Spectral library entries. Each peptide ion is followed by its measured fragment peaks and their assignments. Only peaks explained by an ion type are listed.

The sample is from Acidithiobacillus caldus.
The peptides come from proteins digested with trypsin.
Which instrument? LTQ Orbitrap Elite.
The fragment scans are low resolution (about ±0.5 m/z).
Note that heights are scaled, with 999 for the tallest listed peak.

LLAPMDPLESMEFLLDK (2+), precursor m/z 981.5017
- 641.4 | 39 "b6"
- 824.0 | 21 "y14-H2O++"
- 833.0 | 999 "y14++"
- 868.5 | 534 "y15++"
- 895.5 | 16 "y7"
- 1111.7 | 22 "y9"
- 1321.8 | 315 "y11"
- 1322.7 | 62 "y11 13C"
- 1436.8 | 92 "y12"
- 1437.8 | 26 "y12 13C"
- 1664.8 | 89 "y14"
- 1665.7 | 16 "y14 13C"
Estimated confidence: confident